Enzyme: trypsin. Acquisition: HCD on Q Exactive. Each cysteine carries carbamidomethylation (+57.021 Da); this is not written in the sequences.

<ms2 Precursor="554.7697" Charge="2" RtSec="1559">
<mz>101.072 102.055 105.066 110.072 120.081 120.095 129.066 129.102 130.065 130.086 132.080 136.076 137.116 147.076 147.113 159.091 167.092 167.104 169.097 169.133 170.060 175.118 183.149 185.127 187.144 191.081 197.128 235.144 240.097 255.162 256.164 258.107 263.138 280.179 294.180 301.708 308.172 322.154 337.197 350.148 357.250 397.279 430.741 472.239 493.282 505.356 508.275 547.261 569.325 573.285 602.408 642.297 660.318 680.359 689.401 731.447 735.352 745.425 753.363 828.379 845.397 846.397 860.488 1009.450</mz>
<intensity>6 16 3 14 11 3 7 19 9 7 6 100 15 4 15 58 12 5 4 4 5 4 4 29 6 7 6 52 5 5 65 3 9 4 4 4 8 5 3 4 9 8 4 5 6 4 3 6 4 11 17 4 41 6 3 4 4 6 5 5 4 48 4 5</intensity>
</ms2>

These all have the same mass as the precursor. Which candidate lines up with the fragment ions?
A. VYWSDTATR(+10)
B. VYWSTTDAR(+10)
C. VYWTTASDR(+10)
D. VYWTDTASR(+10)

Answer: B, VYWSTTDAR(+10).

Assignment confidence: 0.99
Marked peaks: imm(Y) (136.076); imm(W) (159.091); y1 (185.127); a2 (235.144); y2 (256.164); b2 (263.138); int YW-CO (322.154); int YW (350.148); y4 (472.239); y5 (573.285); y6 (660.318); y7-H2O (828.379); y7 (846.397); y8 (1009.450)